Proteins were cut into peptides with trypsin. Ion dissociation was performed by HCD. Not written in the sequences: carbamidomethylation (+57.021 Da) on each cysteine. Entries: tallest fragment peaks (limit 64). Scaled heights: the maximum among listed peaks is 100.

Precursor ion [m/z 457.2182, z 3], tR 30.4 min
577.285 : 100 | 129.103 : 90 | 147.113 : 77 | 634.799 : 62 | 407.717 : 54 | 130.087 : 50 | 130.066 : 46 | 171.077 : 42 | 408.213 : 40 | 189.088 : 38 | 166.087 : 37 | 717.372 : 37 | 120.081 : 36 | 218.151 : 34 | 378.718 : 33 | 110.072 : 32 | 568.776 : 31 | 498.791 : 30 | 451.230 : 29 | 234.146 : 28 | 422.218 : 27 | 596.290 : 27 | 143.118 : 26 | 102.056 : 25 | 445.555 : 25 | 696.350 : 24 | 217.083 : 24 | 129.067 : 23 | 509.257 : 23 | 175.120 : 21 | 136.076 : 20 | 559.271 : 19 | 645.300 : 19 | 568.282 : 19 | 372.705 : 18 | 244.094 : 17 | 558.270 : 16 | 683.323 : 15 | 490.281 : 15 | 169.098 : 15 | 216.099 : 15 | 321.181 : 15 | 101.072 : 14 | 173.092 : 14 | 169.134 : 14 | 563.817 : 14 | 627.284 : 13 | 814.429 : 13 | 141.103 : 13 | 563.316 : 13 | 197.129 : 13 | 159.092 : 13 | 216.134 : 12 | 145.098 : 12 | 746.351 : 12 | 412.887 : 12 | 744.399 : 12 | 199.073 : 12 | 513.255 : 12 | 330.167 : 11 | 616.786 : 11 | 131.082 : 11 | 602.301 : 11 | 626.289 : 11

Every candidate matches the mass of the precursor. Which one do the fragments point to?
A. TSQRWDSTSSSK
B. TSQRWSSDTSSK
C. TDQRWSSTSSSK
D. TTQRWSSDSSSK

Result: C, TDQRWSSTSSSK.

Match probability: 99%
Fragment assignments:
mz,ion
101.072,imm. Q
129.103,y1-18
130.087,y1-17
147.113,y1
159.092,imm. W
189.088,a2
199.073,b2-18
216.134,y2-18
217.083,b2
234.146,y2
321.181,y3
408.213,y4
509.257,y5
513.255,y9^2+
568.282,y10-18^2+
568.776,y10-17^2+
577.285,y10^2+
596.290,y6
626.289,y11-17^2+
634.799,y11^2+
683.323,y7